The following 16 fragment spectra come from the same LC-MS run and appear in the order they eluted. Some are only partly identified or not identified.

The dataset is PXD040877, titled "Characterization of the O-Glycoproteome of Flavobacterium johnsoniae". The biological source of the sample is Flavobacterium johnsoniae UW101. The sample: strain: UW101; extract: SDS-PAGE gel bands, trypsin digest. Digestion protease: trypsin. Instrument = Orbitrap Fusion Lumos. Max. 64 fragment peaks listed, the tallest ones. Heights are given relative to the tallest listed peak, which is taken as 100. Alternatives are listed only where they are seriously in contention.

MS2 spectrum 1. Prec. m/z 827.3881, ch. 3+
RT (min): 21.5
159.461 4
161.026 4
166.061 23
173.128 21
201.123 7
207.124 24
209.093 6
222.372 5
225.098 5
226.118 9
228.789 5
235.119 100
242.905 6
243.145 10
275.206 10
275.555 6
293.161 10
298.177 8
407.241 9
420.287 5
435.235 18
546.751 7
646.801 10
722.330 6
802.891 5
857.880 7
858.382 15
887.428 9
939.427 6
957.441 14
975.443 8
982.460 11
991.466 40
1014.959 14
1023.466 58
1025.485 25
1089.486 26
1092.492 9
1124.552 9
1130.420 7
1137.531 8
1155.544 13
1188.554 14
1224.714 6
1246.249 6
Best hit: SLPHPAYSSNTHVSDM[+15.9949]STYNKK 0.90
Precursor mass error: -0.5 ppm | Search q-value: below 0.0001
Peaks accounted for:
173.13 → a2
201.12 → b2
275.21 → y2
293.16 → b6-H2O²⁺
298.18 → b3
407.24 → a4
435.24 → b4
646.80 → b12²⁺
857.88 → y15²⁺
887.43 → y7
939.43 → y16²⁺
991.47 → y18-CH4SO²⁺
1014.96 → y18-NH3²⁺
1023.47 → y18²⁺
1025.49 → y9-CH4SO
1089.49 → y9
1124.55 → y10-CH4SO
1137.53 → b11-H2O
1155.54 → b11
1188.55 → y10

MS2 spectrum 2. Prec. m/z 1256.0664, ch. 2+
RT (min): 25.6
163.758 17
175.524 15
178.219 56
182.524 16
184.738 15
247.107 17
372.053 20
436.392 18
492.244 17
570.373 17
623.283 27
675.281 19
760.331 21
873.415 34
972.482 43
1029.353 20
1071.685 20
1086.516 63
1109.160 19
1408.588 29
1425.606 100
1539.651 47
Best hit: MKEDGQAIVNPGYENNQMSGGSGK 0.90
Precursor mass error: +0.7 ppm | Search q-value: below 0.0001
Peaks accounted for:
492.24 → y6
623.28 → y7
760.33 → b7
873.42 → b8
972.48 → b9
1408.59 → y14-NH3
1425.61 → y14
1539.65 → y15

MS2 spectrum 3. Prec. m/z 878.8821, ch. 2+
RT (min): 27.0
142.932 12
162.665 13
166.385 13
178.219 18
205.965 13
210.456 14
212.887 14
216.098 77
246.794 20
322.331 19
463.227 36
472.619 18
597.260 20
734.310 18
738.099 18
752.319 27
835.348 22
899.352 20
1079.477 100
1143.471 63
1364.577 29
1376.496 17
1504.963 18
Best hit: TNIGNNPFM[+15.9949]SSDSSNR 0.90
Precursor mass error: +0.8 ppm | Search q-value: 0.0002
Peaks accounted for:
216.10 → b2
463.23 → y4
597.26 → b6-NH3
734.31 → y7-H2O
752.32 → y7
835.35 → y8-CH4SO
899.35 → y8
1079.48 → y10-CH4SO
1143.47 → y10
1364.58 → y13-CH4SO

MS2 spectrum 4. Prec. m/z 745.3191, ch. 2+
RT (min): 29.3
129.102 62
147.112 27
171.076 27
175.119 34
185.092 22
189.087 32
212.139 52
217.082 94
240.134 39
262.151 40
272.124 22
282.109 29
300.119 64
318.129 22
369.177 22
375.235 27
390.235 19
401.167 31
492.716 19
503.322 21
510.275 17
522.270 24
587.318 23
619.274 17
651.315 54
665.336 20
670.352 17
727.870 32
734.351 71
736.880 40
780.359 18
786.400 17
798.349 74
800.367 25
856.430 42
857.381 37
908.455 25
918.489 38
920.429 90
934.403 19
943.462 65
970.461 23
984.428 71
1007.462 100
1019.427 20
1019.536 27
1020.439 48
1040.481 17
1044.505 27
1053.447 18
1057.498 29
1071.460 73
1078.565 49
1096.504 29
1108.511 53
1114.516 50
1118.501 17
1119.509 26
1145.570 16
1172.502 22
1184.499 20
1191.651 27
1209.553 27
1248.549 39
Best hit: TDTTSWM[+15.9949]EM[+15.9949]ISR 0.99
Precursor mass error: +0.8 ppm | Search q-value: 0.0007
Peaks accounted for:
175.12 → y1
189.09 → a2
217.08 → b2
262.15 → y2
300.12 → b3-H2O
318.13 → b3
375.24 → y3
401.17 → b4-H2O
492.72 → y7²⁺
522.27 → y4
587.32 → y5-CH4SO
651.32 → y5
734.35 → y6-CH4SO
798.35 → y6
920.43 → y7-CH4SO
984.43 → y7
1007.46 → y8-CH4SO
1053.45 → y8-H2O
1071.46 → y8
1108.51 → y9-CH4SO
1172.50 → y9
1209.55 → y10-CH4SO

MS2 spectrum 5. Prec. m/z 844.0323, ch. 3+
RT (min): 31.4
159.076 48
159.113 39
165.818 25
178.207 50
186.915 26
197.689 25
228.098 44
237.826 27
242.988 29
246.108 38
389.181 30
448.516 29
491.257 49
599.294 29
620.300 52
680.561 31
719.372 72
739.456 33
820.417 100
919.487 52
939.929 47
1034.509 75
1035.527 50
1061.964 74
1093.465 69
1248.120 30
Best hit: TGSVDEWM[+15.9949]DC[+57.0215]GNKDVTVETNTR 0.90
Precursor mass error: +0.1 ppm | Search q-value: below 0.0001
Peaks accounted for:
159.08 → b2
228.10 → b3-H2O
246.11 → b3
491.26 → y4
620.30 → y5
719.37 → y6
820.42 → y7
919.49 → y8
1034.51 → y9
1093.47 → y18²⁺

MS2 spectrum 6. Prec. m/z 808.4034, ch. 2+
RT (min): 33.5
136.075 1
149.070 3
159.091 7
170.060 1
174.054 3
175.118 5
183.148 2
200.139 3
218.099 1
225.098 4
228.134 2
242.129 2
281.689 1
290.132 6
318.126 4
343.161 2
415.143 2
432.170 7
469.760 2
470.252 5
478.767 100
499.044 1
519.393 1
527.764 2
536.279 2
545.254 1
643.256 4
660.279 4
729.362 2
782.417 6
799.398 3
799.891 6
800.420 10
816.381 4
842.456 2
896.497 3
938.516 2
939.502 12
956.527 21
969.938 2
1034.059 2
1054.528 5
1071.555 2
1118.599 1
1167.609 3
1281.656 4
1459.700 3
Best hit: WMNIDPLAEQSRR 0.90
Precursor mass error: -0.9 ppm | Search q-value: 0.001
Peaks accounted for:
159.09 → W immonium
175.12 → y1
200.14 → int NI-CO
228.13 → int NI
290.13 → a2
318.13 → b2
343.16 → int NID
415.14 → b3-NH3
432.17 → b3
469.76 → y8-H2O²⁺
470.25 → y8-NH3²⁺
478.77 → y8²⁺
527.76 → y9-NH3²⁺
536.28 → y9²⁺
545.25 → b4
643.26 → b5-NH3
660.28 → b5
729.36 → y6-NH3
799.40 → precursor-H2O²⁺
799.89 → precursor-NH3²⁺
938.52 → y8-H2O
939.50 → y8-NH3
956.53 → y8
1054.53 → y9-NH3
1071.56 → y9
1167.61 → y10-NH3
1281.66 → y11-NH3

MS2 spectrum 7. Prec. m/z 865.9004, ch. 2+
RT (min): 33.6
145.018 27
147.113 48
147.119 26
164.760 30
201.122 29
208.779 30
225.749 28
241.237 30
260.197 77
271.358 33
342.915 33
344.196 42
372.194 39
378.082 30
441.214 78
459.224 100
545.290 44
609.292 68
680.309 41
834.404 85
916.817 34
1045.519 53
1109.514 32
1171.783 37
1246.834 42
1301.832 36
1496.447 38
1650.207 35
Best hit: [-17.0265]-QFISYEDKQSM[+15.9949]DLK 0.90
Precursor mass error: -0.4 ppm | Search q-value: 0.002
Peaks accounted for:
147.11 → y1
201.12 → int IS
260.20 → y2
344.20 → a3
372.19 → b3
441.21 → b4-H2O
459.22 → b4
545.29 → y5-CH4SO
609.29 → y5
680.31 → y11²⁺
1045.52 → y9-CH4SO
1109.51 → y9

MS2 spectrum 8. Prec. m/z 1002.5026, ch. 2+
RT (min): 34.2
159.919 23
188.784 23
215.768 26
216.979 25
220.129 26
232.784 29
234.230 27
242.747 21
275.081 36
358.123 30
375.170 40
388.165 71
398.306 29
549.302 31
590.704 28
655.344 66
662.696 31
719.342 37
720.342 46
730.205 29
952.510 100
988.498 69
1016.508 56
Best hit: C[+57.0215]NLMLDKIPTVPM[+15.9949]AQEK 0.90
Precursor mass error: +0.8 ppm | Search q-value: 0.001
Peaks accounted for:
275.08 → b2
388.17 → b3
655.34 → y6-CH4SO
719.34 → y6
952.51 → y9-CH4SO
988.50 → b8
1016.51 → y9

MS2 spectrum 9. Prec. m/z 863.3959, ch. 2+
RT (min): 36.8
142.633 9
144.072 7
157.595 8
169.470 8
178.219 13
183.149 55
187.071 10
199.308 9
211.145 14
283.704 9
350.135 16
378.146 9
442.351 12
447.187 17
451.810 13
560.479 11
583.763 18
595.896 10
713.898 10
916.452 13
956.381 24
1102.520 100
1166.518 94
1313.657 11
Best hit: GEYPIPISM[+15.9949]TEEMGR 0.45; alternatively GEYPIPISMTEEM[+15.9949]GR 0.40
Peaks accounted for (first sequence):
187.07 → b2
350.14 → b3
447.19 → b4
583.76 → y10²⁺
956.38 → y8
1102.52 → y10-CH4SO
1166.52 → y10

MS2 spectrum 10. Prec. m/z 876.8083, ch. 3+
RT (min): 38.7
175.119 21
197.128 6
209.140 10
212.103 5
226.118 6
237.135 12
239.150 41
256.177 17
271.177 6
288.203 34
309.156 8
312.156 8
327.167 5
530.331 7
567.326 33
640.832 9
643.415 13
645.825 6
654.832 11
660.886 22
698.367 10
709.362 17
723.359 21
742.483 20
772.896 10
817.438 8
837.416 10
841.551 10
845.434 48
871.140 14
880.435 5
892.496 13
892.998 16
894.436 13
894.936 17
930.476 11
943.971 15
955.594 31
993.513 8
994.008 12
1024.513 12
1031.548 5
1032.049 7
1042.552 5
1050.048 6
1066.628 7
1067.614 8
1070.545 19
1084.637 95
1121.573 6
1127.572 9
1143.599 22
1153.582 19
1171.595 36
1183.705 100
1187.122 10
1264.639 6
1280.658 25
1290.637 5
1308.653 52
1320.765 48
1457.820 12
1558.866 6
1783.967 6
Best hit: VRPVDMFPQTHHVENVVLLELR 0.99
Precursor mass error: +0.9 ppm | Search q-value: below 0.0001
Peaks accounted for:
175.12 → y1
197.13 → int PV
209.14 → int HV-CO
226.12 → int PQ
237.14 → int HV
239.15 → b2-NH3
256.18 → b2
271.18 → y2-NH3
288.20 → y2
309.16 → int PQT-H2O
312.16 → int PVD
327.17 → int PQT
530.33 → y4
567.33 → b5
643.42 → y5
645.83 → b11-H2O²⁺
654.83 → b11²⁺
660.89 → y11²⁺
698.37 → b6
723.36 → b12²⁺
742.48 → y6
772.90 → b13²⁺
817.44 → a7
837.42 → b14²⁺
841.55 → y7
845.43 → b7
871.14 → precursor-NH3³⁺
892.50 → y15²⁺
893.00 → y15²⁺+i
894.44 → b15²⁺
894.94 → b15²⁺+i
943.97 → b16²⁺
955.59 → y8
993.51 → b17²⁺
994.01 → b17²⁺+i
1031.55 → y17²⁺
1032.05 → y17²⁺+i
1042.55 → a9
1050.05 → b18²⁺
1066.63 → y9-H2O
1067.61 → y9-NH3
1070.55 → b9
1084.64 → y9
1143.60 → a10
1153.58 → b10-H2O
1171.60 → b10
1183.71 → y10
1187.12 → y20²⁺
1280.66 → a11
1290.64 → b11-H2O
1308.65 → b11
1320.77 → y11
1457.82 → y12
1558.87 → y13

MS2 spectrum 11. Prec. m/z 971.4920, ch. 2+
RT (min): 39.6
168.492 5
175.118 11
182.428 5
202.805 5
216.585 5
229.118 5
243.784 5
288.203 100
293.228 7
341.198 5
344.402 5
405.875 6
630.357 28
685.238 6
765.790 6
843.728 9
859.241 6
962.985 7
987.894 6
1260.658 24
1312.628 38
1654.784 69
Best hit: [-17.0265]-QVSGGGGRPSFAIDNLDIR 0.60
Peaks accounted for:
175.12 → y1
229.12 → int ID
288.20 → y2
630.36 → y5
962.99 → precursor-NH3²⁺
1260.66 → y11
1312.63 → b14
1654.78 → b17

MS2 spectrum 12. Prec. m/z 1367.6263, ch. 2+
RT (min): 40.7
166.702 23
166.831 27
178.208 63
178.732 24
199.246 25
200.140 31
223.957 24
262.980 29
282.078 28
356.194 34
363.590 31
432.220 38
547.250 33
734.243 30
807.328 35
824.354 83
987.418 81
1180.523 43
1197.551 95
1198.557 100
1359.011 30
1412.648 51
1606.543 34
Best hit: NLQTASMASVTSMTNPLYNYDGNNK 0.90
Precursor mass error: +0.2 ppm | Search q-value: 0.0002
Peaks accounted for:
200.14 → a2
356.19 → b3
432.22 → y4
547.25 → y5
807.33 → y7-NH3
824.35 → y7
987.42 → y8
1180.52 → y10-NH3
1197.55 → y10
1198.56 → y10+i
1412.65 → y12

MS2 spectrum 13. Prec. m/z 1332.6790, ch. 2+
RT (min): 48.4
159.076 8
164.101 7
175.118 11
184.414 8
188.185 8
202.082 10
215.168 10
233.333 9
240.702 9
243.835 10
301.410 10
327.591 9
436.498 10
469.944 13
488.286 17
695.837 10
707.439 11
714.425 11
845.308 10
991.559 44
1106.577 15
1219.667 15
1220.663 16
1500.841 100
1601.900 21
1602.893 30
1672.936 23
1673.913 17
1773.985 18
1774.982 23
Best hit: IADNSAAM[+15.9949]TTATPAIIDINYILAER 0.90
Precursor mass error: -1.6 ppm | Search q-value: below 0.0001
Peaks accounted for:
159.08 → int SA
175.12 → y1
202.08 → int NS
488.29 → y4
991.56 → y8
1106.58 → y9
1219.67 → y10
1220.66 → y10+i
1500.84 → y13
1601.90 → y14
1602.89 → y14+i
1672.94 → y15
1773.99 → y16
1774.98 → y16+i

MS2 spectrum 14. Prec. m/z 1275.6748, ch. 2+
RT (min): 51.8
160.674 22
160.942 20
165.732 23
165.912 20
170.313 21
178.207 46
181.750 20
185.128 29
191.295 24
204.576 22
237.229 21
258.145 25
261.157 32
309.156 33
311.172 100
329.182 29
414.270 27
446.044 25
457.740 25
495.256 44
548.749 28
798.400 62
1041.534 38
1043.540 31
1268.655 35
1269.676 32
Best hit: LAGSIPTQMGNLVNLSQFALSFNK 0.90
Precursor mass error: +1.5 ppm | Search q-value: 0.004
Peaks accounted for:
185.13 → b2
258.15 → int GSI
261.16 → y2
311.17 → b4-H2O
329.18 → b4
495.26 → y4
1041.53 → y9
1268.66 → y11

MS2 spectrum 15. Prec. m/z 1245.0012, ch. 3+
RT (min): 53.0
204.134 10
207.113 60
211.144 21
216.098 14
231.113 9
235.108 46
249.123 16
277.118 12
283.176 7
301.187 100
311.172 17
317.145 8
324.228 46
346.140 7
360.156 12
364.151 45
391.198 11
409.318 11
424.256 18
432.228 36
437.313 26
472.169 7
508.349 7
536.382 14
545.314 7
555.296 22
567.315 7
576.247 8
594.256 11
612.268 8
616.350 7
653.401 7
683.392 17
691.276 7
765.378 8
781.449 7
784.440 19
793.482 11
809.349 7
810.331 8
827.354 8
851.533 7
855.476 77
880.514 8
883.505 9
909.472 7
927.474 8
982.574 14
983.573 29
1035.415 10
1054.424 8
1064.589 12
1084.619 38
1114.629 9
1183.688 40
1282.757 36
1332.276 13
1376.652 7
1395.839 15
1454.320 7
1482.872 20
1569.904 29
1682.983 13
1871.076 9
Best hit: SFEFTNTGDAPLLIVGAESTLSSIVVTKPAAAIMPGK 0.99
Precursor mass error: +3.3 ppm | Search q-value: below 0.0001
Peaks accounted for:
204.13 → y2
207.11 → a2
211.14 → int PL
216.10 → int TN
231.11 → int FT-H2O
235.11 → b2
249.12 → int FT
277.12 → int FE
283.18 → y3-H2O
301.19 → y3
311.17 → int PAAA
317.15 → int TNT
324.23 → int PLL
346.14 → b3-H2O
364.15 → b3
424.26 → int PAAAI
432.23 → y4
437.31 → int PLLI
536.38 → int PLLIV
545.31 → y5
555.30 → int PAAAIM
594.26 → b5-H2O
612.27 → b5
616.35 → y6
809.35 → b7-H2O
810.33 → b7-NH3
827.35 → b7
855.48 → y9
983.57 → y10
1064.59 → y22²⁺
1084.62 → y11
1183.69 → y12
1282.76 → y13
1332.28 → y27²⁺
1395.84 → y14
1482.87 → y15
1569.90 → y16
1682.98 → y17
1871.08 → y19

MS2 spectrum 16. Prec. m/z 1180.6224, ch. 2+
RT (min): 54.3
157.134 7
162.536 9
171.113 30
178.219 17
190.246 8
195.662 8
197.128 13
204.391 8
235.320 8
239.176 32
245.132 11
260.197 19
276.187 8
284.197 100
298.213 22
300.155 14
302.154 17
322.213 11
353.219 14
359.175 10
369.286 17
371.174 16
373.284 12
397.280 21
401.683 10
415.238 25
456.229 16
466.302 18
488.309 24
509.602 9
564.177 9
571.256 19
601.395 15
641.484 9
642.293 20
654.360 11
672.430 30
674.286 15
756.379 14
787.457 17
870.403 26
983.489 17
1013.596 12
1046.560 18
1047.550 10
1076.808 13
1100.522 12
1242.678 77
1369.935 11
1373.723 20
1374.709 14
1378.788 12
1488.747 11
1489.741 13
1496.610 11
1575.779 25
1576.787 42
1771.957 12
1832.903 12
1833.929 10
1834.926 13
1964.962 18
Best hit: VAIIMGSISDMPVMQDAIDILK 0.99
Precursor mass error: +4.3 ppm | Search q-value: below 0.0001
Peaks accounted for:
171.11 → b2
197.13 → int PV
245.13 → int IM
260.20 → y2
284.20 → b3
298.21 → int AII
300.16 → int DAI
302.15 → int IMG
359.18 → int VMQ
369.29 → a4
373.28 → y3
397.28 → b4
415.24 → int IIMG
456.23 → int PVMQ
488.31 → y4
571.26 → int PVMQD
601.40 → y5
642.29 → int PVMQDA
654.36 → b7-H2O
672.43 → y6
787.46 → y7
1046.56 → y9
1242.68 → y11
1373.72 → y12
1488.75 → y13
1489.74 → y13+i
1575.78 → y14
1576.79 → y14+i
1832.90 → y17